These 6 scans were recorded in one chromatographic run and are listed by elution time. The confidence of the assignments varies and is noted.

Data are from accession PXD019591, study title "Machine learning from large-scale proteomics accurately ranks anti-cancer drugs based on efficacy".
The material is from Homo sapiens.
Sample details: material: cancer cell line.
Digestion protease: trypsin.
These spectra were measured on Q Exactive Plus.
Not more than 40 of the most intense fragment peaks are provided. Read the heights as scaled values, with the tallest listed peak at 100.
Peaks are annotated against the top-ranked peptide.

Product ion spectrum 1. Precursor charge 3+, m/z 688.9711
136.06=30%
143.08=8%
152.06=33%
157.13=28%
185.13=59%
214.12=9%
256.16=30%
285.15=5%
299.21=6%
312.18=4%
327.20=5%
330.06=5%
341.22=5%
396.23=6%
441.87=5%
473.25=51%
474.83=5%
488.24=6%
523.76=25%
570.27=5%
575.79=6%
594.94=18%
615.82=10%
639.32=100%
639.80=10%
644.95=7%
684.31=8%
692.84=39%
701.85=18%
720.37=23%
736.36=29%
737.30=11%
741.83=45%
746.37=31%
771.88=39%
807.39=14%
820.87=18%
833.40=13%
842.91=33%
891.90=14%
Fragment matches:
473.25 → y4
737.30 → y6 +PS(ph)
185.13 → b2 +LA
256.16 → b3 +A
327.20 → b4 +A
639.32 → y6-H3PO4
701.85 → y14-H3PO4^2
741.83 → y14-H2O^2
820.87 → y16-H3PO4^2
891.90 → y18-H3PO4^2
615.82 → b14-H3PO4^2
157.13 → a2
299.21 → a4
143.08 → int AA
214.12 → int AAA
285.15 → int AAAA
Matches:
#1 LAAAAS(ph)PHSGGRATPS(ph)PNSR (70%)
#2 LAAAASPHSGGRAT(ph)PS(ph)PNSR (10%)
#3 LAAAASPHS(ph)GGRATPS(ph)PNSR (5%)
Too few site-determining ions to place the modification firmly.

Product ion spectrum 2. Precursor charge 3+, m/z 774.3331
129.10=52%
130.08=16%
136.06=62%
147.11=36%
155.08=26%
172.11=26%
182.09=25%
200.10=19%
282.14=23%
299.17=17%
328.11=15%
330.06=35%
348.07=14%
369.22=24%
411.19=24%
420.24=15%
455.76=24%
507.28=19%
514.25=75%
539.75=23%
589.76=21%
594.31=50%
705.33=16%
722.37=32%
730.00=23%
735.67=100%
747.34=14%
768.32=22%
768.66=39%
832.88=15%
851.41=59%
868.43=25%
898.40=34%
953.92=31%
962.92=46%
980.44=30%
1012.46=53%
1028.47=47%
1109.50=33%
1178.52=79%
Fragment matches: -
Matches: no confident match

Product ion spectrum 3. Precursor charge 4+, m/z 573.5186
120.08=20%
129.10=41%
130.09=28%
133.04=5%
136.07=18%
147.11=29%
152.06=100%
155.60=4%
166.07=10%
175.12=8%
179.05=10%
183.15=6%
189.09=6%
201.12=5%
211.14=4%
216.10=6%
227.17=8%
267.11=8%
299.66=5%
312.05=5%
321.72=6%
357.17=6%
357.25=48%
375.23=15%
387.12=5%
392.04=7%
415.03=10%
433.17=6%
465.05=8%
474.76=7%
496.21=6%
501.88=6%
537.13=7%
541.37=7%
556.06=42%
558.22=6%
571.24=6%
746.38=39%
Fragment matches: -
Matches: not identified

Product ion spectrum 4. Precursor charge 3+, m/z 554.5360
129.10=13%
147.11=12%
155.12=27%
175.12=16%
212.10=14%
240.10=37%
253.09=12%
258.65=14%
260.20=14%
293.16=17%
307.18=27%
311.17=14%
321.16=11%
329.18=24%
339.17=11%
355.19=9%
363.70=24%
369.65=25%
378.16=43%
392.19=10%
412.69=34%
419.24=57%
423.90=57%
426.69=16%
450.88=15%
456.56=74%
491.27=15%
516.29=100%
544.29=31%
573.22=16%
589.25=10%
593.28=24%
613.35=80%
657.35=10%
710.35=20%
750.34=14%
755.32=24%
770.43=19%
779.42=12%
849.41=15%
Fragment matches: -
Matches: none found

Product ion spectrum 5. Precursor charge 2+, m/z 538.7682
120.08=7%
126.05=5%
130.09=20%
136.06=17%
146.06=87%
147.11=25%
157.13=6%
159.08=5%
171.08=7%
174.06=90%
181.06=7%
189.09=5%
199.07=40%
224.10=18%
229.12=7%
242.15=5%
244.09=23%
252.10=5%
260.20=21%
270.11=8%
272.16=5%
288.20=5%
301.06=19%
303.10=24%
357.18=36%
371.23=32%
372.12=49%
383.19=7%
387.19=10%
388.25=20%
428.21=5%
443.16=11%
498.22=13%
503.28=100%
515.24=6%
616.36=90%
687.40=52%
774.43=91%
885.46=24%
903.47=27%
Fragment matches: -
Matches: unassigned

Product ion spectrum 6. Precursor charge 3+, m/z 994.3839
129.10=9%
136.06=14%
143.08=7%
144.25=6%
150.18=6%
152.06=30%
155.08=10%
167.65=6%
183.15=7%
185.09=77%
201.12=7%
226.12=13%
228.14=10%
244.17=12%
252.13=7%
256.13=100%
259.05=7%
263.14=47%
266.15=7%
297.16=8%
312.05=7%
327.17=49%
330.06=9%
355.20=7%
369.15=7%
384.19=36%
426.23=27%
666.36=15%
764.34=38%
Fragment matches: -
Matches: none found